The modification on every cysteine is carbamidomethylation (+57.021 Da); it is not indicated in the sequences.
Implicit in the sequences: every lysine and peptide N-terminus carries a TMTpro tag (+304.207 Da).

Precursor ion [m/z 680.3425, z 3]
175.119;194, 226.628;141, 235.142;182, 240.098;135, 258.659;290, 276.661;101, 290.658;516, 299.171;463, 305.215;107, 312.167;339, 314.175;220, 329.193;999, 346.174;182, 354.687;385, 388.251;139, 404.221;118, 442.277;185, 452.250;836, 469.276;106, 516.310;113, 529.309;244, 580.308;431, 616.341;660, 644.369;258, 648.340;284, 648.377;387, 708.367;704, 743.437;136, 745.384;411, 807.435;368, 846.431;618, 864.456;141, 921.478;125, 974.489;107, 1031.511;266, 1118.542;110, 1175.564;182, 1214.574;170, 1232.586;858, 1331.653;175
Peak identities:
329.193  y3
1232.586  y13
452.250  b1
708.367  b3
616.341  y6
846.431  y8
580.308  b2
745.384  y7
807.435  b4
312.167  y3-NH3
1031.511  y10
644.369  b3-CH4SO
529.309  y5
175.119  y1
442.277  y4
1175.564  y12
1331.653  y14
1214.574  y13-H2O
864.456  b5
743.437  b4-CH4SO
921.478  b6
516.310  b2-CH4SO
1118.542  y11
305.215  tag ion
974.489  y9
Match: M[Oxidation]QQVGGSGQTESSLPGR [99%]
PTMs: oxidation on M1; Formula: C76[13C]7H140N24[15N]2O31S; Calculated monoisotopic mass: 2038.0074 Da; Share of listed intensity explained: 71%; Protein match: C-Jun-amino-terminal kinase-interacting protein 3 (Mapk8ip3, Q9ESN9); Taxon: Mus musculus; Measured neutral mass: 2038.006 Da; Order taken from the database: P15-G16

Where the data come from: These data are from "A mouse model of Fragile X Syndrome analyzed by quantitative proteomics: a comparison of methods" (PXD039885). Organism: Mus musculus. The study compares seven quantitative proteomics strategies (label-free DDA, BoxCar, DIA, and several TMTpro methods including MS2, SPS-MS3, real-time search and complementary ion quantification) on cerebellum from wild type and Fmr1 knockout mice, a model of Fragile X Syndrome. Four biological replicates per genotype, each pooled from three mice, were prepared. In TMT runs all samples of both genotypes are multiplexed in one run. Cryopulverized cerebellum lysed by sonication, DTT/CAA, SP3 cleanup and on-bead Trypsin/LysC digestion; TMTpro labeling and high pH reverse phase fractionation; EASY-nLC 1200, 50 cm EASY-Spray column, Orbitrap Eclipse with MS2, SPS-MS3 or RTS-MS3 acquisition. Experimental condition: material: cerebellum; tmt mix: wild type and Fmr1 knockout. Digestion of the proteins employed trypsin. The measurements used Orbitrap Eclipse as the mass spectrometer and HCD for fragmentation.